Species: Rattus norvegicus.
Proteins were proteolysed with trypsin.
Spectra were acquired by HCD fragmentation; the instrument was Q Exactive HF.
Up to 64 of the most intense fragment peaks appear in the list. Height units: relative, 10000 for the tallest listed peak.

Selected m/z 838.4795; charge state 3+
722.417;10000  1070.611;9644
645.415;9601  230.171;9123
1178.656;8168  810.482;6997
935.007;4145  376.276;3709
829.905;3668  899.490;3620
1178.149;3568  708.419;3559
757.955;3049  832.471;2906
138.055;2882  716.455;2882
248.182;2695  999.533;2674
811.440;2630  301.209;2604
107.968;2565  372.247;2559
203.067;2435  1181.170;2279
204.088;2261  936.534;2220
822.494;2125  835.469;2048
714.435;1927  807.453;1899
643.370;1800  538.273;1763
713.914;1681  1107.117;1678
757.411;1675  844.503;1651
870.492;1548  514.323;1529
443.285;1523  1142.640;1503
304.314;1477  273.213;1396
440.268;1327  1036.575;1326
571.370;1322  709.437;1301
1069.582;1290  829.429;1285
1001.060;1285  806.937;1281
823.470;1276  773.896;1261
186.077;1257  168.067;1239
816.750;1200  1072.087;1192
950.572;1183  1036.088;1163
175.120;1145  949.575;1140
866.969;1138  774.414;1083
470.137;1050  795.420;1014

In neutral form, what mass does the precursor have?
A neutral mass of 2512.417 Da follows from (m/z − 1.00728) × 3.

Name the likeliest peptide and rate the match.
[+229.1629]-AAAAENLESK[+229.1629]PEQAPTAK[+229.1629] - 99%

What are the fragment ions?
376.276  y(1)
645.415  y(4)
716.455  y(5)
844.503  y(6)
1070.611  y(8)
714.435  y(9)²⁺
757.955  y(10)²⁺
1036.088  y(15)²⁺
1107.117  y(17)²⁺
301.209  b(1)
372.247  b(2)
443.285  b(3)
514.323  b(4)
643.370  b(5)
757.411  b(6)
870.492  b(7)
999.533  b(8)
722.417  b(10)²⁺
835.469  b(12)²⁺
899.490  b(13)²⁺
935.007  b(14)²⁺
1069.582  b(17)²⁺
713.914  b(10)-NH3²⁺
273.213  a(1)
832.471  p-H2O³⁺
230.171  whole tag

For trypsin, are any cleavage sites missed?
Zero.

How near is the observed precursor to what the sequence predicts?
The theoretical m/z is 838.4775, which gives an error of +2.4 ppm.

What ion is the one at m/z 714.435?
What appears at m/z 714.435 is y(9)²⁺, namely the last 9 residues (KPEQAPTAK), charge 2+.

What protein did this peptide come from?
Protein piccolo (Pclo, Q9JKS6), residues 953 to 970.